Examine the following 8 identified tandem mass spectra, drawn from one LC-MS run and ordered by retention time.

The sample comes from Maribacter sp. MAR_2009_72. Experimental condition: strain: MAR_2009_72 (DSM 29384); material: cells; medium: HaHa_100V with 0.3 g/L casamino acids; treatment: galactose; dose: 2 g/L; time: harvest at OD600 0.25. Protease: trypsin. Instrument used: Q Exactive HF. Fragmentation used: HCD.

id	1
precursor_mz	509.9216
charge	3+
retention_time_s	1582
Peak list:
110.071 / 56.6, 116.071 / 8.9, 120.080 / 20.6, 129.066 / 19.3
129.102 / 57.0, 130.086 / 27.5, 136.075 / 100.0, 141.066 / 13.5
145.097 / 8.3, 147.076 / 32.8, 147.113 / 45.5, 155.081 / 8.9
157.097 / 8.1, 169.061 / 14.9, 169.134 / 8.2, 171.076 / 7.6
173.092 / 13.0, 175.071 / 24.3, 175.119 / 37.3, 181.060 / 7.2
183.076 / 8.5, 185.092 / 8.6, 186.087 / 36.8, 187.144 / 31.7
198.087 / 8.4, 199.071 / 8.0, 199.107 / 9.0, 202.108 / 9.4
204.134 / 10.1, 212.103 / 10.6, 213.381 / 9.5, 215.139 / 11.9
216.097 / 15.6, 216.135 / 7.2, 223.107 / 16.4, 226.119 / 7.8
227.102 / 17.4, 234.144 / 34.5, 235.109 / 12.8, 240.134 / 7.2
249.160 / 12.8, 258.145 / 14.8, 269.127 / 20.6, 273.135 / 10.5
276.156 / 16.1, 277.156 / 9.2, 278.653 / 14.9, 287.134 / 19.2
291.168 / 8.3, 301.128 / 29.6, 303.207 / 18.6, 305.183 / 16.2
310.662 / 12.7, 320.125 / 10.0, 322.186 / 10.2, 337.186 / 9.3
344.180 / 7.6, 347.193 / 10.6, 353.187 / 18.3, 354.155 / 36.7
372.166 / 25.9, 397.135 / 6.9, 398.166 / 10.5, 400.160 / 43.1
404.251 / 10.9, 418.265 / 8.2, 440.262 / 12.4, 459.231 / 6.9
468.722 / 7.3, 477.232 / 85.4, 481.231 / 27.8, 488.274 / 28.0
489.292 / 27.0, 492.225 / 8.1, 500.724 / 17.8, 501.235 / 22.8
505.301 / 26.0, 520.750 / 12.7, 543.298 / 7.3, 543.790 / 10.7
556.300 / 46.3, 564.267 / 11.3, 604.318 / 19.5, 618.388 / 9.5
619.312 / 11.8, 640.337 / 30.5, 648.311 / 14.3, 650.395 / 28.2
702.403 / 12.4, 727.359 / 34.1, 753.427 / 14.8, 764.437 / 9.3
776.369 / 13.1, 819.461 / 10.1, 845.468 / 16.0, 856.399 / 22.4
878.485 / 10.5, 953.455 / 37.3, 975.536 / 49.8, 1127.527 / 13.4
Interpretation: ANTISSPEGNPHFR at M+1
Conf.: probable, 90%
Mods: none | Molecular formula: C65H99N21O22 | Explained intensity: 27% | Neutral mass: 1526.743 Da (M+1 peak)
Assignments:
  175.119 y1
  322.186 y2
  556.300 y4
  278.653 y4^2
  727.359 y6
  856.399 y7
  953.455 y8
  477.232 y8^2
  520.750 y9^2
  1127.527 y10
  564.267 y10^2
  186.087 b2
  287.134 b3
  468.722 y8-17^2
  169.061 b2-17
  269.127 b3-18
  398.166 internal-PEGN
  110.071 H immonium
  120.080 F immonium

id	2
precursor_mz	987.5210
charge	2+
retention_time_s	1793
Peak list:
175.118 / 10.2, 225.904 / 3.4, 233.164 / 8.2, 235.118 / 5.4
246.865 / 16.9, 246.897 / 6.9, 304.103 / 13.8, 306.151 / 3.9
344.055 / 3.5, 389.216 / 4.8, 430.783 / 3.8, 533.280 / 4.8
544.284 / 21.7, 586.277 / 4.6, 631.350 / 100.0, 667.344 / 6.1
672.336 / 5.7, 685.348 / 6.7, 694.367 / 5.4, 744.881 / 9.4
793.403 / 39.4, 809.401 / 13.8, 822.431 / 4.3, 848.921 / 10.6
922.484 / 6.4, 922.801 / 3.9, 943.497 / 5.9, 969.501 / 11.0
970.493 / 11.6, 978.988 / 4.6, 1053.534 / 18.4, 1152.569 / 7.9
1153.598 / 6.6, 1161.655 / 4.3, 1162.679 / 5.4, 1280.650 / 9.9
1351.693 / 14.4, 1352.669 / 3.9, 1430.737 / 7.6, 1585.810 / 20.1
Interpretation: FIQPHAQVMIHQPSGGAR
Conf.: probable, 90%
Mods: none | Molecular formula: C87H136N28O23S | Explained intensity: 51% | Neutral mass: 1973.027 Da
Assignments:
  175.118 y1
  544.284 y6
  672.336 y7
  809.401 y8
  922.484 y9
  1053.534 y10
  1280.650 y12
  1351.693 y13
  744.881 y14^2
  1585.810 y15
  793.403 y15^2
  389.216 b3
  694.367 b6
  822.431 b7
  1430.737 b12
  667.344 y13-18^2
  848.921 y16-17^2
  233.164 a2
  978.988 p-17^2
  235.118 internal-PH
  533.280 internal-PHAQV

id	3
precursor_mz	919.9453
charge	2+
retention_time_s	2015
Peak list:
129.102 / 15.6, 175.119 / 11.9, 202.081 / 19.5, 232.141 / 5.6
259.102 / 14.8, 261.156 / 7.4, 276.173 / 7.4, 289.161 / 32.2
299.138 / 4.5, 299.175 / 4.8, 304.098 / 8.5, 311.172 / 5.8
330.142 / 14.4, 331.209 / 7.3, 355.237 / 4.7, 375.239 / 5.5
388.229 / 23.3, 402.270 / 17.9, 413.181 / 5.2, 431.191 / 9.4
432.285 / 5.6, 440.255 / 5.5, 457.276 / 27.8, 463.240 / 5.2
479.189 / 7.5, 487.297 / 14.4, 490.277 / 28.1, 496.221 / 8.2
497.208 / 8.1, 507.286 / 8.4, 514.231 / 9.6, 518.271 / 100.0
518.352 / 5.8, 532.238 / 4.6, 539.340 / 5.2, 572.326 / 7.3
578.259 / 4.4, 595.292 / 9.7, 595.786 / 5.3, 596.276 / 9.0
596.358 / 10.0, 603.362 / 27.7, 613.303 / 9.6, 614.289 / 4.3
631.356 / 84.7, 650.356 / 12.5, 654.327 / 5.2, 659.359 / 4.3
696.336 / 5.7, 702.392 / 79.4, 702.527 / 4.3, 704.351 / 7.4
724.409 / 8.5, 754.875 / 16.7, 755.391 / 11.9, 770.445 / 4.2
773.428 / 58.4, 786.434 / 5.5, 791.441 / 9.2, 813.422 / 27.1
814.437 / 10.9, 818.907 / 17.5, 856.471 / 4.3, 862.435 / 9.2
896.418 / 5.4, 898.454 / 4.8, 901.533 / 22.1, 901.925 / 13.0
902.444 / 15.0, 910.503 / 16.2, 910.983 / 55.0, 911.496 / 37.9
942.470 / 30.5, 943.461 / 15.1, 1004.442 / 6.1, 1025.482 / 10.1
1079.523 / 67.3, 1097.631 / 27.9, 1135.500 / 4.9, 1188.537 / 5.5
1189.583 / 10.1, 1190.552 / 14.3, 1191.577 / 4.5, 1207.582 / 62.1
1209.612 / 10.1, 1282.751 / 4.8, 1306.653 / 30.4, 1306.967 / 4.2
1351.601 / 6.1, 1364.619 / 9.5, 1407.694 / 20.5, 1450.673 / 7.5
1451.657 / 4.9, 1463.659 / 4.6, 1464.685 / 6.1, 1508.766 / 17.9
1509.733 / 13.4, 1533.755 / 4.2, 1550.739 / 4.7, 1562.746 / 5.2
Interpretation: NSGATTVQHEYYVVGGR at M+1
Conf.: confident, 99%
Mods: none | Molecular formula: C79H120N24O27 | Explained intensity: 38% | Neutral mass: 1837.876 Da (M+1 peak)
Assignments:
  175.119 y1
  232.141 y2
  289.161 y3
  388.229 y4
  487.297 y5
  650.356 y6
  813.422 y7
  942.470 y8
  1079.523 y9
  1207.582 y10
  1306.653 y11
  1407.694 y12
  704.351 y12^2
  1508.766 y13
  754.875 y13^2
  818.907 y15^2
  862.435 y16^2
  202.081 b2
  259.102 b3
  330.142 b4
  431.191 b5
  532.238 b6
  896.418 b9
  1025.482 b10
  1188.537 b11
  1351.601 b12
  1450.673 b13
  1189.583 y10-18
  1190.552 y10-17
  595.292 y10-18^2
  595.786 y10-17^2
  1562.746 y14-17
  413.181 b5-18
  514.231 b6-18
  613.303 b7-18
  614.289 b7-17

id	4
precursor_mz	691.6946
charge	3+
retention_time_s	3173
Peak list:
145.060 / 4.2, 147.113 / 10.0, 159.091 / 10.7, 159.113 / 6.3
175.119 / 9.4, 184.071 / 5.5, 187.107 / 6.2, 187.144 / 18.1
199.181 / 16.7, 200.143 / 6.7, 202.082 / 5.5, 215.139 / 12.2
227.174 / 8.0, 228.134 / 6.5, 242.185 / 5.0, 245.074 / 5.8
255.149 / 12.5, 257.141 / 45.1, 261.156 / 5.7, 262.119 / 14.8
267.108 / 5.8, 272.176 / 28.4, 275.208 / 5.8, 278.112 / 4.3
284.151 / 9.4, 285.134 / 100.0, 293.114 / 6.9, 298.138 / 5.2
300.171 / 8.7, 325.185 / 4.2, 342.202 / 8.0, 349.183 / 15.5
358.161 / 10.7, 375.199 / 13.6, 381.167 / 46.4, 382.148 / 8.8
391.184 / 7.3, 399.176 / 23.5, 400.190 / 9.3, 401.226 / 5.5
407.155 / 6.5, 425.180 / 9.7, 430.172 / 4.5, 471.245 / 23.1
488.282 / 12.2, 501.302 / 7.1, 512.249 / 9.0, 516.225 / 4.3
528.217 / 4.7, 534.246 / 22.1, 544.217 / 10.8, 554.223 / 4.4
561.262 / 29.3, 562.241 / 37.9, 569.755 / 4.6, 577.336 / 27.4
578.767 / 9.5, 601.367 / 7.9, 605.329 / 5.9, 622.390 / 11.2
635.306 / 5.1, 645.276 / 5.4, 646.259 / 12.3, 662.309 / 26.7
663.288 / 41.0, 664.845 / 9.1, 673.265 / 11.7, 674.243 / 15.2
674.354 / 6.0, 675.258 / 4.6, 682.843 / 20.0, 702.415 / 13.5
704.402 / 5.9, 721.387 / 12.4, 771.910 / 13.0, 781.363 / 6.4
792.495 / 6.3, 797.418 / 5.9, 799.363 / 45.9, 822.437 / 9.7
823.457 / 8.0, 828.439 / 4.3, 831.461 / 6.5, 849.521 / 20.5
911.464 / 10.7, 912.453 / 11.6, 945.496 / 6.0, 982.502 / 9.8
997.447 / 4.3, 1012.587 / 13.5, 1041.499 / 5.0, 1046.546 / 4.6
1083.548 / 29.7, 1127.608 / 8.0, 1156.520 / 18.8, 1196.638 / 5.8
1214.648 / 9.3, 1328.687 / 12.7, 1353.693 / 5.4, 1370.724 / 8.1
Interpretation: GSGNTITINSDYGGISFIKK at M+1
Conf.: probable, 90%
Mods: none | Molecular formula: C91H146N24O31 | Explained intensity: 13% | Neutral mass: 2072.062 Da (M+1 peak)
Assignments:
  147.113 y1
  275.208 y2
  622.390 y5
  792.495 y7
  849.521 y8
  1012.587 y9
  1127.608 y10
  1214.648 y11
  1328.687 y12
  664.845 y12^2
  721.387 y13^2
  771.910 y14^2
  145.060 b2
  202.082 b3
  1196.638 y11-18
  184.071 b3-18
  512.249 b6-18

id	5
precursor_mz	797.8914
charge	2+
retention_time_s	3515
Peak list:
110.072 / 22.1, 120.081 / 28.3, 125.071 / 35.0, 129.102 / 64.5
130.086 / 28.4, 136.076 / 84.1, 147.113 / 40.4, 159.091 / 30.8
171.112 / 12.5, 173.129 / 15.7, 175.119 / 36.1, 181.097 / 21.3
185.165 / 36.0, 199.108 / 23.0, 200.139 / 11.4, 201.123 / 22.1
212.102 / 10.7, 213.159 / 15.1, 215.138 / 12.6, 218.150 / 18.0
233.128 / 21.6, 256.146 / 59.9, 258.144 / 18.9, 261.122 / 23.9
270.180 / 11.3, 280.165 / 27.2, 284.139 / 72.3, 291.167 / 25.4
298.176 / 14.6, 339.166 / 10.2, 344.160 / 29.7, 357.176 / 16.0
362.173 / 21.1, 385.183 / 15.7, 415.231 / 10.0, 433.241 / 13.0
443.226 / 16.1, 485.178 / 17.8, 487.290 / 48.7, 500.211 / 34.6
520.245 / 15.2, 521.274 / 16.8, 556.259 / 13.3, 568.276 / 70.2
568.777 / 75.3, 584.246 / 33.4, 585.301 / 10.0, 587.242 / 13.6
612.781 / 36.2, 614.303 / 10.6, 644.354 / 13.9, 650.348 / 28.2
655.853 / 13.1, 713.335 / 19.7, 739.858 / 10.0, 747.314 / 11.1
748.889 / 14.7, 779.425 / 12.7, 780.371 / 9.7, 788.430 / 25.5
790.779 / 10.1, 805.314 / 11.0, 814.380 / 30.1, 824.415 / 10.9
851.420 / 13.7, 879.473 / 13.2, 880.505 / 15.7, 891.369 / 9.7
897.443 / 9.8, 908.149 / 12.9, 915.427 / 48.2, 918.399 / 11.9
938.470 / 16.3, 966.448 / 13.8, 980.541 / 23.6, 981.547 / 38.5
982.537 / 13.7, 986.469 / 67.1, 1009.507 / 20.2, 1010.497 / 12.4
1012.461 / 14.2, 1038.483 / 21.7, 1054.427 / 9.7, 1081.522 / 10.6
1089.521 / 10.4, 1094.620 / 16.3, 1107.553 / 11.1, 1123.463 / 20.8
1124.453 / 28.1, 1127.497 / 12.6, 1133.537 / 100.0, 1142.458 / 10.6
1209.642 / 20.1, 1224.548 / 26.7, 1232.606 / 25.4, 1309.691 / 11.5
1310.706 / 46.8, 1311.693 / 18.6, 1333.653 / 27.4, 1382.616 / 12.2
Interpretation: YPTVFATTGYNFGR at M+1
Conf.: confident, 99%
Mods: none | Molecular formula: C75H104N18O21 | Explained intensity: 27% | Neutral mass: 1593.768 Da (M+1 peak)
Assignments:
  175.119 y1
  713.335 y6
  814.380 y7
  915.427 y8
  986.469 y9
  1133.537 y10
  1232.606 y11
  1333.653 y12
  261.122 b2
  362.173 b3
  938.470 b9
  344.160 b3-18
  443.226 b4-18
  233.128 a2
  280.165 internal-PTV-18
  298.176 internal-PTV
  120.081 F immonium
  136.076 Y immonium

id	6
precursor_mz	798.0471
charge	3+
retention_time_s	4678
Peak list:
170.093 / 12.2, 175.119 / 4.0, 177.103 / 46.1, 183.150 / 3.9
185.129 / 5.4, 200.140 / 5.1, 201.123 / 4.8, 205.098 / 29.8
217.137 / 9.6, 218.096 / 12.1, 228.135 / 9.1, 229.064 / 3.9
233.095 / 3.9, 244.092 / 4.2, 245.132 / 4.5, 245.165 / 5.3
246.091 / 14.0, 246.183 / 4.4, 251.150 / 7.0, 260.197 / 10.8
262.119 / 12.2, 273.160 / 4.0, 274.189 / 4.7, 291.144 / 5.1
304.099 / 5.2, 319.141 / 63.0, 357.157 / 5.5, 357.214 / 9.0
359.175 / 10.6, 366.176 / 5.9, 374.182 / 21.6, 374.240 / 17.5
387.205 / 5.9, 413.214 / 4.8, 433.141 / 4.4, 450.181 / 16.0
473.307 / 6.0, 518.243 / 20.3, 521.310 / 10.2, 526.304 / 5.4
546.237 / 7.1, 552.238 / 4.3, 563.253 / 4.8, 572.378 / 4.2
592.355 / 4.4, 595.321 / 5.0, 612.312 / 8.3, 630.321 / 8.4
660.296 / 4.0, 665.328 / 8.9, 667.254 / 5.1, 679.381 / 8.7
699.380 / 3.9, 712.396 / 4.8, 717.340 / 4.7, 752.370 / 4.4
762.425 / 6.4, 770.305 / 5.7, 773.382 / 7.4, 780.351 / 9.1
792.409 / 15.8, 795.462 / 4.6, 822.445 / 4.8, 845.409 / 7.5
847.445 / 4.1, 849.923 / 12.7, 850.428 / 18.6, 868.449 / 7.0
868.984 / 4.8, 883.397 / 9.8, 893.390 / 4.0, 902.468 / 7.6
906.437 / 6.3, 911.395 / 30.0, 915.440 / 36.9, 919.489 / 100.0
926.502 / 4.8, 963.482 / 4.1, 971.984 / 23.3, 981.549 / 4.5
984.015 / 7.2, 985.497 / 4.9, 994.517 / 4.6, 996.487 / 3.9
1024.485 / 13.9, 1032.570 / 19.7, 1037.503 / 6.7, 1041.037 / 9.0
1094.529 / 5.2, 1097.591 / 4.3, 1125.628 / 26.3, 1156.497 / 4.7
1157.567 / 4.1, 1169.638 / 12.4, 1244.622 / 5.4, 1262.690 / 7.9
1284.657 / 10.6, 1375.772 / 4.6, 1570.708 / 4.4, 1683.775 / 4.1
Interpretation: GFNMIMDGELDHLPE[Methyl]SAFNLK
Conf.: probable, 90%
Mods: methylation on E15 | Molecular formula: C106H162N26O33S2 | Explained intensity: 61% | Neutral mass: 2391.119 Da
Assignments:
  260.197 y2
  374.240 y3
  521.310 y4
  592.355 y5
  679.381 y6
  822.445 y7
  919.489 y8
  1032.570 y9
  1169.638 y10
  1284.657 y11
  699.380 y12^2
  792.409 y14^2
  849.923 y15^2
  915.440 y16^2
  971.984 y17^2
  1037.503 y18^2
  1094.529 y19^2
  205.098 b2
  319.141 b3
  450.181 b4
  1570.708 b14
  357.214 y3-17
  902.468 y8-17
  906.437 y16-18^2
  963.482 y17-17^2
  546.237 b5-17
  177.103 a2
  291.144 a3
  200.140 internal-NL-28
  217.137 internal-MI-28
  218.096 internal-NM-28
  228.135 internal-NL
  245.132 internal-MI
  246.091 internal-NM
  251.150 internal-HL
  262.119 internal-FN
  304.099 internal-MDG
  359.175 internal-NMI
  366.176 internal-LDH
  433.141 internal-MDGE
  660.296 internal-PE[Methyl]SAFN
  850.428 y15^2 iso1

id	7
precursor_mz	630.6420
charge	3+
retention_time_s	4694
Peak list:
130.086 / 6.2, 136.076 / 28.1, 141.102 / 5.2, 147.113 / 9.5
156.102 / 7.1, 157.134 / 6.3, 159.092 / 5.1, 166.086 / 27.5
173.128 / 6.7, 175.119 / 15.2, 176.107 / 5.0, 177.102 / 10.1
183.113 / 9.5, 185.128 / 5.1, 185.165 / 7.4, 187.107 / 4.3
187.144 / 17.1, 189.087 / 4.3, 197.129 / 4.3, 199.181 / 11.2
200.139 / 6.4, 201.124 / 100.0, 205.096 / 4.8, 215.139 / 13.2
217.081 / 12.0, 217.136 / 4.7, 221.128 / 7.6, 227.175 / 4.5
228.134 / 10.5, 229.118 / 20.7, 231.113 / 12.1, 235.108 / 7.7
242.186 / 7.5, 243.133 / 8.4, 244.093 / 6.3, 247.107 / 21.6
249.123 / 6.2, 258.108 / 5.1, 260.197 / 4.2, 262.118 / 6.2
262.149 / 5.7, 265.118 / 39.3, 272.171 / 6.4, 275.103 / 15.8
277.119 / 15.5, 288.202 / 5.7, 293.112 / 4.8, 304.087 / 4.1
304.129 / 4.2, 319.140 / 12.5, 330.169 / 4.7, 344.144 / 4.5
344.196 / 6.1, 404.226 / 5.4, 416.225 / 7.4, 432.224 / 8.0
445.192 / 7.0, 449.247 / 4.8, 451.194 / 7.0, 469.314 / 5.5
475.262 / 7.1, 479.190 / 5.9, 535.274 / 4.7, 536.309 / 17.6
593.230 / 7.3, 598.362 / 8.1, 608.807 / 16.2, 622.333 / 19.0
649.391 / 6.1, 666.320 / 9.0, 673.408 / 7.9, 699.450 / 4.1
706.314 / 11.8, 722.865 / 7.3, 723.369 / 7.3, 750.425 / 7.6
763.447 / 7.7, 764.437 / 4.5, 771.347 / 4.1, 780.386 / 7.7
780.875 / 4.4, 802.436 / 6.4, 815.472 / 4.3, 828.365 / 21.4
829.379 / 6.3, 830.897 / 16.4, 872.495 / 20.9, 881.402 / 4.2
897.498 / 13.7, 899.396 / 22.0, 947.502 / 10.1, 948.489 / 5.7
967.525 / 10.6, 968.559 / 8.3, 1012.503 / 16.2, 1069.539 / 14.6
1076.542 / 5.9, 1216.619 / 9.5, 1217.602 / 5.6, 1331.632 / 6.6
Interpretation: DITDLDFGDFKFNVSR at M+1
Conf.: confident, 99%
Mods: none | Molecular formula: C85H125N21O28 | Explained intensity: 32% | Neutral mass: 1888.904 Da (M+1 peak)
Assignments:
  175.119 y1
  262.149 y2
  475.262 y4
  622.333 y5
  750.425 y6
  897.498 y7
  449.247 y7^2
  1012.503 y8
  1069.539 y9
  535.274 y9^2
  1216.619 y10
  608.807 y10^2
  1331.632 y11
  666.320 y11^2
  722.865 y12^2
  780.386 y13^2
  830.897 y14^2
  229.118 b2
  330.169 b3
  445.192 b4
  344.196 y3-17
  201.124 a2
  344.144 internal-DLD
  723.369 y12^2 iso1

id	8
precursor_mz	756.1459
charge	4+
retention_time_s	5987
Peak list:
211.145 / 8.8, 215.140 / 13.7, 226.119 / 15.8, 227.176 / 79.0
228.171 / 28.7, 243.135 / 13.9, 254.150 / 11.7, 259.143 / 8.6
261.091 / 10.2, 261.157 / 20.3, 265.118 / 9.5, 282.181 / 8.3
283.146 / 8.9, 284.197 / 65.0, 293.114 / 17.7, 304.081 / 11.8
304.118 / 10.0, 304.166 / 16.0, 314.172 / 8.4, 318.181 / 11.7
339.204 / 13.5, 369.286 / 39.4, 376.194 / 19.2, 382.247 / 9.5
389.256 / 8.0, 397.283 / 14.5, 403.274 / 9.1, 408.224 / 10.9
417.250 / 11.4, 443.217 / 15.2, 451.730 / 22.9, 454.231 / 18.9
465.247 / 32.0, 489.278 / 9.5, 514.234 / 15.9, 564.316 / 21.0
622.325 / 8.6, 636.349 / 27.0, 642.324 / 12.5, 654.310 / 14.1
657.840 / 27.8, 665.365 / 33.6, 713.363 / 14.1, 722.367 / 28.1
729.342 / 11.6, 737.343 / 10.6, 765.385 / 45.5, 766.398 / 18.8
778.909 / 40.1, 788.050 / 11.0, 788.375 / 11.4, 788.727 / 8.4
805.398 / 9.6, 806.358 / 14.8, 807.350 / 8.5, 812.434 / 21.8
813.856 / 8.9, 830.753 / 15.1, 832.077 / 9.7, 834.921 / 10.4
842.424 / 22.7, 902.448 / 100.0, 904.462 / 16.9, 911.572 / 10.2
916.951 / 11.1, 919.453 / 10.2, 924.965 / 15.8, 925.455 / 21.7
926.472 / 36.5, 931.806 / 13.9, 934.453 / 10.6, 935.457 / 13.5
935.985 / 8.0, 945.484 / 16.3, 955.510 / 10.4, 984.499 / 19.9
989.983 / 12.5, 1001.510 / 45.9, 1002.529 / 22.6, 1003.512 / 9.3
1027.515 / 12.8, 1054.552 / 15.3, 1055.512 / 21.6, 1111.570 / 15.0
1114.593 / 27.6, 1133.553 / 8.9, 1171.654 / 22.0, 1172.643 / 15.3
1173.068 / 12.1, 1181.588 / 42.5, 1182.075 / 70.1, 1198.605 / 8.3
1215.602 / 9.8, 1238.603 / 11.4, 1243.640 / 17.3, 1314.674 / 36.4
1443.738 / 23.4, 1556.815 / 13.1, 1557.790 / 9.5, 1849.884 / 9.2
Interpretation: LLGFVKPGVMEYEIEAELVHEFISNR at M+2
Conf.: confident, 99%
Mods: none | Molecular formula: C139H215N33O40S | Explained intensity: 55% | Neutral mass: 3020.554 Da (M+2 peak)
Assignments:
  376.194 y3
  489.278 y4
  636.349 y5
  765.385 y6
  902.448 y7
  451.730 y7^2
  1001.510 y8
  1114.593 y9
  1243.640 y10
  622.325 y10^2
  1314.674 y11
  657.840 y11^2
  1443.738 y12
  722.367 y12^2
  1556.815 y13
  778.909 y13^2
  924.965 y15^2
  1181.588 y20^2
  788.050 y20^3
  830.753 y21^3
  931.806 y24^3
  227.176 b2
  284.197 b3
  911.572 b9
  1171.654 b11
  443.217 y7-17^2
  984.499 y8-17
  713.363 y12-18^2
  834.921 y14-17^2
  1173.068 y20-17^2
  215.140 internal-EI-28
  228.171 internal-VK
  243.135 internal-EI
  254.150 internal-PGV
  261.091 internal-ME
  261.157 internal-FI
  265.118 internal-EY-28
  293.114 internal-EY
  304.166 internal-GFV
  314.172 internal-IEA
  318.181 internal-LGF
  382.247 internal-VKPG
  417.250 internal-LGFV
  514.234 internal-PGVME